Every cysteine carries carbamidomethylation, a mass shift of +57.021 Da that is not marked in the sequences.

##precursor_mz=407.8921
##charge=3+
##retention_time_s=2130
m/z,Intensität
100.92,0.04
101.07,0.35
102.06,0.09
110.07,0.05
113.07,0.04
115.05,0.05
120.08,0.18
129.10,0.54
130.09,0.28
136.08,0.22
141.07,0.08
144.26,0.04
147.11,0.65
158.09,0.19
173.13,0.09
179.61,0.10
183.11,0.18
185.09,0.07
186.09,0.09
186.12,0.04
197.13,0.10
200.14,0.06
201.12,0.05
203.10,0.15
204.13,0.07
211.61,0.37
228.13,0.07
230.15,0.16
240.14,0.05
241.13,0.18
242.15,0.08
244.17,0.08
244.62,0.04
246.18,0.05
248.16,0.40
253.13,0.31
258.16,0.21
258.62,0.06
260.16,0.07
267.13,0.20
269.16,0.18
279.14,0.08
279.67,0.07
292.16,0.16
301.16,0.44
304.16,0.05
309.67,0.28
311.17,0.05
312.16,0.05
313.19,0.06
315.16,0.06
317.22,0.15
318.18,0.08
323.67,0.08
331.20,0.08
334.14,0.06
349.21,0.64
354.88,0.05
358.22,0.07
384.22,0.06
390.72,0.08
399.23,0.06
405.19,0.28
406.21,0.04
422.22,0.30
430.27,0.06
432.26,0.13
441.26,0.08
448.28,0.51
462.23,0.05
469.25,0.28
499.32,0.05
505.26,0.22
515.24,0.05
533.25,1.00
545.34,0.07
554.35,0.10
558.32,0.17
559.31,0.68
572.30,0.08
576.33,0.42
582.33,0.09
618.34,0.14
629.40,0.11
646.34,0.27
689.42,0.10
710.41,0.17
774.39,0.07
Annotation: 147.11: y1 +K; 248.16: y2 +T; 349.21: y3 +T; 448.28: y4 +V; 576.33: y5 +Q; 689.42: y6 +L; 258.16: b2 +TR; 405.19: b3 +M[Oxidation]; 203.10: b3 2+; 533.25: b4 +Q; 267.13: b4 2+; 646.34: b5 +L; 323.67: b5 2+; 774.39: b6 +Q; 129.10: y1-H2O; 130.09: y1-NH3; 230.15: y2-H2O; 331.20: y3-H2O; 430.27: y4-H2O; 558.32: y5-H2O; 559.31: y5-NH3; 279.67: y5-H2O 2+; 240.14: b2-H2O; 241.13: b2-NH3; 469.25: b4-CH4SO; 515.24: b4-H2O; 258.62: b4-NH3 2+; 582.33: b5-CH4SO; 315.16: b5-NH3 2+; 505.26: a4; 618.34: a5; 173.13: int(VT-CO); 183.11: int(VT-H2O); 200.14: int(QV-CO); 201.12: int(VT); 228.13: int(QV); 101.07: imm Q
Top candidate: TRM[Oxidation]QLQVTTK [confident]
PTMs: oxidation on M3
Calculated monoisotopic mass: 1220.6547 Da
Cleavages seen: 8 of 9
Order taken from the database: T1-R2

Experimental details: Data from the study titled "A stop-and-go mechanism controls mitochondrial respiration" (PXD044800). Material from Saccharomyces cerevisiae was analysed. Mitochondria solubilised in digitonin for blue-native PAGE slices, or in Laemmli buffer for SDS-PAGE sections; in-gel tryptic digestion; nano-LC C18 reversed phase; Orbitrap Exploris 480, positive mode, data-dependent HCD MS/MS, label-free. Recorded for this sample: material: mitochondria. Peptides were generated by digestion with trypsin. Mass spectrometer used: Orbitrap Exploris 480.